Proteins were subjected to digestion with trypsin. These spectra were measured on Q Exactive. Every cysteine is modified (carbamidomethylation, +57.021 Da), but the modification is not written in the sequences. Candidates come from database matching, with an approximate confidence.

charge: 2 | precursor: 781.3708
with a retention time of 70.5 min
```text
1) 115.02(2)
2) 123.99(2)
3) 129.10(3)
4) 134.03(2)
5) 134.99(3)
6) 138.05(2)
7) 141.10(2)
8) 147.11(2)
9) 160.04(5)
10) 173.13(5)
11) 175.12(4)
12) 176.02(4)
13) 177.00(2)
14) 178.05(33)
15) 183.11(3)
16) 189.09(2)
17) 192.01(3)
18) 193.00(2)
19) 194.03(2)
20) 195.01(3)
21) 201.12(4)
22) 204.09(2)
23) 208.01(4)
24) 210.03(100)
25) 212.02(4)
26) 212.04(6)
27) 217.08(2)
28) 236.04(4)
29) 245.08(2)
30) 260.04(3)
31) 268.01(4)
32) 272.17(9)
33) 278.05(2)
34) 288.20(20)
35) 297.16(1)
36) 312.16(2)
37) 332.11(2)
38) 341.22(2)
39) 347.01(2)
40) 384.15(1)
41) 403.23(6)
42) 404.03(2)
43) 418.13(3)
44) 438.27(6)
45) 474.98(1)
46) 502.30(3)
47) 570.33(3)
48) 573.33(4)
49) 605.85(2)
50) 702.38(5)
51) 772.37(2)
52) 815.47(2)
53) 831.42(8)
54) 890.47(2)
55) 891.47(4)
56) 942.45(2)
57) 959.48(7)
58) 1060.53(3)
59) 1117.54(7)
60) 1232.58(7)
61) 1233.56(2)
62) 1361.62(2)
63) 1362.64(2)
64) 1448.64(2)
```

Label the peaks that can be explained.
  175.12 y1 +R
  288.20 y2 +I
  403.23 y3 +D
  502.30 y4 +V
  573.33 y5 +A
  702.38 y6 +E
  831.42 y7 +E
  959.48 y8 +Q
  1060.53 y9 +T
  1117.54 y10 +G
  1232.58 y11 +D
  1361.62 y12 +E
  1448.64 y13 +S
  201.12 b2 +LS
  942.45 y8-NH3
  183.11 b2-H2O
  312.16 b3-H2O
  173.13 a2
  772.37 p-H2O++
  332.11 int. SED

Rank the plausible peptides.
LSEDGTQEEAVDIR [secure, 99%]

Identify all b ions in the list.
b2.

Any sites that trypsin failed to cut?
No missed sites.

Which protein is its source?
Biorientation defective 1, isoform E (BOD1, A0A0B4KHZ9), residues 1020 to 1033.

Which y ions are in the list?
y1, y2, y3, y4, y5, y6, y7, y8, y9, y10, y11, y12 and y13.